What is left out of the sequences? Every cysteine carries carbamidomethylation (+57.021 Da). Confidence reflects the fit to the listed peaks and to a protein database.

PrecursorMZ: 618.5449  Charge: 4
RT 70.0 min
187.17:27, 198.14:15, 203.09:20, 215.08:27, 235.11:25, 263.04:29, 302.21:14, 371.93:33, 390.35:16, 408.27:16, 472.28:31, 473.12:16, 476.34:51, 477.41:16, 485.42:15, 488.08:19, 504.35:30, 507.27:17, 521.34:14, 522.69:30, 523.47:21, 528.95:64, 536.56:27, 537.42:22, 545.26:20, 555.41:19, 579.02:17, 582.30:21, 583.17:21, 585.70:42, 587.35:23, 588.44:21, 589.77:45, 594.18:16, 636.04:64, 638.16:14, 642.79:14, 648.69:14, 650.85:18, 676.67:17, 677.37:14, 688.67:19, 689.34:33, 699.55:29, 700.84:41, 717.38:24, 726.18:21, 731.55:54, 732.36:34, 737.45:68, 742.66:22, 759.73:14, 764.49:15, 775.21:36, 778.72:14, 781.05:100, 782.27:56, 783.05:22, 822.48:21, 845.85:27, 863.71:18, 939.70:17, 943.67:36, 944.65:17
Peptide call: MMEEIM(ox)KYETLISNHESTIR - 65%; M(ox)MEEIMKYETLISNHESTIR - 25%; MM(ox)EEIMKYETLISNHESTIR - 10%
The doubt is over which residue is modified.
Observed mass: 2470.150 Da
Peaks accounted for (best match): 235.11 (a2), 263.04 (b2), 371.93 (y6^2), 472.28 (y8^2), 476.34 (y4), 477.41 (y4+i), 521.34 (b4), 528.95 (y9^2), 585.70 (y10^2), 587.35 (y5-18), 636.04 (y11^2), 700.84 (y12^2), 737.45 (y18^3), 781.05 (y19^3 or b6), 845.85 (y14^2), 943.67 (y8), 944.65 (y8+i)

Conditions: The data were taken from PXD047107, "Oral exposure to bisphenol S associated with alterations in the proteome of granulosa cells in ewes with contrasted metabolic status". Derived from Ovis aries. The study examines how chronic oral bisphenol S exposure (0 or 50 µg/kg/day) affects the granulosa cell proteome of ewes on restricted or well-fed diets, in a 2x2 design with 4 pooled biological replicates per group. Sample conditions: strain: Ile-de-France; material: granulosa cells from preovulatory follicles; fraction: gel band 1. The protein sample was treated with trypsin for digestion. Spectrometer: LTQ Orbitrap Velos. Low-resolution MS/MS; allow 0.5 m/z on fragment masses.